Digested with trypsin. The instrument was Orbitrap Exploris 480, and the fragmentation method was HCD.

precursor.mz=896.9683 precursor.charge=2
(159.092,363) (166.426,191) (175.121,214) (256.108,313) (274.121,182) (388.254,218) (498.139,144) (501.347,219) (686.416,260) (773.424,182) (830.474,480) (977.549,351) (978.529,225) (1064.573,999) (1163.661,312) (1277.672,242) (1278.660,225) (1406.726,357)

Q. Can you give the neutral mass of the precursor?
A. Multiplying (m/z − 1.00728) by 2 gives a neutral mass of 1791.922 Da.

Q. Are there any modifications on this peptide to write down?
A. No reportable modification.

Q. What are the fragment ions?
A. 388.254 y3 +LQK; 501.347 y4 +L; 686.416 y7 +GGA; 830.474 y9 +GS; 977.549 y10 +F; 1064.573 y11 +S; 1163.661 y12 +V; 1277.672 y13 +N; 1406.726 y14 +E; 274.121 b2 +WS; 256.108 b2-H2O; 159.092 immonium W

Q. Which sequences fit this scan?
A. WSIENVSFGSGGALLQK
Probability correct: 99%

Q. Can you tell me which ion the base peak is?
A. m/z 1064.573 corresponds to y11, i.e. the last 11 residues (SFGSGGALLQK), charge 1+.

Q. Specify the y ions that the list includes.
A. y3, y4, y7, y9, y10, y11, y12, y13 and y14.